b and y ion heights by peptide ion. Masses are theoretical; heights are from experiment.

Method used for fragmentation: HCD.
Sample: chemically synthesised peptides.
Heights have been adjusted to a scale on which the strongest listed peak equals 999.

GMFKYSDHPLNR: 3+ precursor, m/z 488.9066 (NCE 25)
(175.119,40) y1,(189.069,120) b2,(250.153,589) y4(2+),(289.162,40) y2,(318.682,140) y5(2+),(336.138,30) b3,(376.196,20) y6(2+),(402.246,100) y3,
(419.712,70) y7(2+),(464.233,30) b4,(483.711,420) b8(2+),(499.299,999) y4,(501.244,589) y8(2+),(565.291,410) y9(2+),(627.296,20) b5,(636.358,60) y5,
(638.825,609) y10(2+),(645.800,20) b11(2+),(751.385,10) y6,(829.355,180) b7,(838.417,30) y7,(966.414,130) b8,(1001.480,50) y8

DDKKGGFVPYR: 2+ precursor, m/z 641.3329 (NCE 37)
(175.119,140) y1,(231.061,20) b2,(338.182,10) y2,(359.156,20) b3,(435.235,230) y3,(462.259,110) y8(2+),(487.251,30) b4,(526.306,110) y9(2+),
(534.303,60) y4,(544.273,20) b5,(583.819,30) y10(2+),(681.372,50) y5,(738.393,150) y6,(795.415,999) y7,(847.431,20) b8,(923.510,350) y8

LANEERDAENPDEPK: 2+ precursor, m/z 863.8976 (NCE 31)
(147.113,57) y1,(244.166,999) y2,(373.208,114) y3,(571.757,29) b10(2+),(585.288,228) y5,(585.773,29) y10(2+),(650.294,57) y11(2+),(677.797,57) b12(2+),
(699.331,86) y6,(742.318,29) b13(2+),(771.837,57) y13(2+),(807.356,29) y14(2+),(828.385,114) b7,(899.411,86) y8,(1028.464,171) b9,(1142.507,342) b10,
(1354.587,371) b12,(1483.630,657) b13

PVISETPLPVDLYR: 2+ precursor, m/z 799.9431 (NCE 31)
(175.119,170) y1,(197.128,999) b2,(310.213,450) b3,(397.245,110) b4,(451.266,210) y3,(526.287,90) b5,(566.293,40) y4,(627.335,100) b6,
(762.414,250) y6,(972.551,819) y8,(1073.599,340) y9,(1202.642,180) y10,(1289.674,390) y11,(1402.758,280) y12

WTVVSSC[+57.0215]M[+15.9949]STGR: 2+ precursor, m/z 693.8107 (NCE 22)
(175.119,40) y1,(232.140,60) y2,(288.134,280) b2,(333.188,20) y3,(387.203,200) b3,(420.220,60) y4,(451.179,20) y8(2+),(486.271,220) b4,
(500.713,60) y9(2+),(550.247,200) y10(2+),(567.255,40) y5,(573.303,60) b5,(600.771,20) y11(2+),(727.286,130) y6,(814.318,260) y7,(901.350,999) y8,
(1000.419,609) y9,(1099.487,420) y10,(1200.535,100) y11

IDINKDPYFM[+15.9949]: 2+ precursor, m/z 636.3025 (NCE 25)
(166.053,999) y1,(229.118,368) b2,(313.122,526) y2,(342.202,53) b3,(456.245,53) b4,(522.247,210) y8(2+),(573.238,263) y4,(584.340,105) b5,
(688.265,158) y5,(699.367,263) b6,(816.360,210) y6,(930.403,579) y7,(959.483,421) b8,(1043.487,421) y8,(1106.552,421) b9,(1158.514,368) y9

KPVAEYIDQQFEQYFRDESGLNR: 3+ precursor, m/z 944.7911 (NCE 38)
(175.119,749) y1,(226.155,340) b2,(289.162,100) y2,(325.223,330) b3,(396.261,200) b4,(402.246,30) y3,(459.267,130) y4,(525.303,120) b5,
(546.299,440) y5,(628.805,70) y10(2+),(675.342,669) y6,(688.366,110) b6,(692.834,290) y11(2+),(757.355,70) y12(2+),(790.369,260) y7,(801.451,60) b7,
(830.889,80) y13(2+),(894.919,90) y14(2+),(916.477,50) b8,(958.948,999) y15(2+),(1016.461,270) y16(2+),(1073.003,270) y17(2+),(1093.538,40) y9,(1154.535,270) y18(2+),
(1219.056,150) y19(2+),(1254.575,320) y20(2+),(1304.109,170) y21(2+),(1352.635,130) y22(2+)

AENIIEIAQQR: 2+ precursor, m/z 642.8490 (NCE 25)
(175.119,40) y1,(201.087,100) b2,(303.178,70) y2,(315.130,430) b3,(428.214,390) b4,(429.246,10) y7(2+),(431.236,160) y3,(502.273,310) y4,
(541.298,120) b5,(542.809,40) y9(2+),(615.357,280) y5,(670.341,100) b6,(744.400,749) y6,(783.425,60) b7,(854.462,40) b8,(857.484,999) y7,
(970.568,110) y8,(1084.611,100) y9

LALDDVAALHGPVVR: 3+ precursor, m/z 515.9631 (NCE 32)
(175.119,140) y1,(185.128,789) b2,(274.187,30) y2,(298.213,30) b3,(332.698,260) y6(2+),(389.240,80) y7(2+),(413.239,20) b4,(424.759,170) y8(2+),
(460.277,360) y9(2+),(470.309,180) y4,(509.811,320) y10(2+),(527.330,909) y5,(567.325,370) y11(2+),(624.838,759) y12(2+),(664.389,999) y6,(681.380,829) y13(2+),
(686.385,20) b14(2+),(698.372,50) b7,(716.899,440) y14(2+),(769.409,20) b8,(777.473,430) y7,(848.510,420) y8,(919.547,500) y9,(1018.616,50) y10,
(1133.643,40) y11,(1248.670,40) y12

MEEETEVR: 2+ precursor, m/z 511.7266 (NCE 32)
(175.119,110) y1,(261.090,410) b2,(274.187,220) y2,(390.133,60) b3,(403.230,80) y3,(504.278,260) y4,(519.176,10) b4,(633.320,320) y5,
(762.363,999) y6,(891.405,480) y7

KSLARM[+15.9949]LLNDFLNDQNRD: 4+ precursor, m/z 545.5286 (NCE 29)
(134.045,118) y1,(404.189,118) y3,(522.305,59) b9(2+),(532.247,176) y4,(579.819,999) b10(2+),(647.274,235) y5,(653.353,764) b11(2+),(709.895,176) b12(2+),
(761.317,411) y6

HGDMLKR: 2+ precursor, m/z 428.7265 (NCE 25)
(175.119,340) y1,(195.088,230) b2,(303.214,30) y2,(310.115,120) b3,(360.197,70) y6(2+),(416.298,30) y3,(441.155,50) b4,(547.338,190) y4,
(554.239,130) b5,(662.365,280) y5,(682.334,150) b6,(719.387,999) y6

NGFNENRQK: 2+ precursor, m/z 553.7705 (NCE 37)
(147.113,110) y1,(172.072,589) b2,(275.171,30) y2,(319.140,330) b3,(337.683,30) y5(2+),(394.704,170) y6(2+),(431.272,100) y3,(433.183,20) b4,
(468.238,170) y7(2+),(496.749,320) y8(2+),(674.358,360) y5,(788.401,999) y6,(832.370,50) b7,(935.469,190) y7,(960.428,30) b8,(992.491,110) y8

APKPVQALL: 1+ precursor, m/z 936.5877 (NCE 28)
(169.097,60) b2,(297.192,130) b3,(394.245,70) b4,(444.282,80) y4,(493.313,390) b5,(621.372,420) b6,(640.403,999) y6,(692.409,599) b7,
(768.498,519) y7,(805.493,879) b8,(865.551,110) y8